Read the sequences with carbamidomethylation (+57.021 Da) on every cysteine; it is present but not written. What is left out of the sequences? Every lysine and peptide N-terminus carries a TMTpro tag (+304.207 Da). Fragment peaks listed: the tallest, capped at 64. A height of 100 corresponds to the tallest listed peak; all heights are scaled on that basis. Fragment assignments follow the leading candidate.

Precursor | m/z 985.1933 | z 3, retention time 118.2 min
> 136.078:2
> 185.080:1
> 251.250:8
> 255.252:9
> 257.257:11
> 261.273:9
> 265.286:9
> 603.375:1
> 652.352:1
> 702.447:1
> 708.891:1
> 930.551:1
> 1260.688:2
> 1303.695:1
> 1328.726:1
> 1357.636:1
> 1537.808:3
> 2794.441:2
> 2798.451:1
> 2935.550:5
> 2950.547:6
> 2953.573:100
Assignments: y(9) = 1303.695; y(9)++ = 652.352; y(10)++ = 708.891; b(4) = 603.375; b(5) = 702.447; b(7) = 930.551; b(10) = 1260.688; b(12) = 1537.808; parent = 2953.573; Y immonium = 136.078
Peptide matches: {"AGAVVIDCGINYIPDDTKPNGR": "probable, 90%"}
PTMs: only the fixed ones
Calculated mass: 2952.5624 Da
Mass error: -1.5 ppm
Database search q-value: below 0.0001
Residues whose order the peaks leave open: A1-V4, I6-D7, C8-I10, N11-Y12, P14-R22

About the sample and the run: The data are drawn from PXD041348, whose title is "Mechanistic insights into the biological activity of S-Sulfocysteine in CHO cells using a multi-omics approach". Species: Cricetulus griseus. The sample: run type: fraction series; strain: CHO-K1 GS; material: cells; extract: tryptic peptides, high pH reversed-phase fraction; fraction: fraction 3. Digested with trypsin. MS used: timsTOF Pro.